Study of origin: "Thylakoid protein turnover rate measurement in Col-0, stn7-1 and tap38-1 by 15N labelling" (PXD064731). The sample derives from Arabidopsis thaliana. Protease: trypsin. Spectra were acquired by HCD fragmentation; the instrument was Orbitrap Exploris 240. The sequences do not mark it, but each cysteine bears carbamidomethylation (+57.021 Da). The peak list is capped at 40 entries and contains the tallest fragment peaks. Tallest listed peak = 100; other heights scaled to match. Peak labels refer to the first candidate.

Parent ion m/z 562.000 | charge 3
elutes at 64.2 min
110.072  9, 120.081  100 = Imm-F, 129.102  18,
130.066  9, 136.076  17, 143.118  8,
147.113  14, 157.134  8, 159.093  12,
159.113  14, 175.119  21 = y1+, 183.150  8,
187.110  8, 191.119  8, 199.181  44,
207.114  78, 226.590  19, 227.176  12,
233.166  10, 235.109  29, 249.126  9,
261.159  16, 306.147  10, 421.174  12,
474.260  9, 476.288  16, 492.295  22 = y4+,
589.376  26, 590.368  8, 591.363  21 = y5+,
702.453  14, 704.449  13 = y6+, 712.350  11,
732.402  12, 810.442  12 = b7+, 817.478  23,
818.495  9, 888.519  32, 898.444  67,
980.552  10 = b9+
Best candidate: KLEQPVDVALVFIGR - high
Chemical formula: C78H130N20O21 | Theoretical neutral mass: 1682.9719 Da | Bond coverage: 5 of 14 | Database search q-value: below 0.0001 | Neutral mass: 1682.978 Da
Likely co-fragmented peptide: SFADIITSIR (2+), giving b2+ 235.109, b3+ 306.147, b4+ 421.174, y4+ 476.288, y6+ 702.453, y7+ 817.478, y8+ 888.519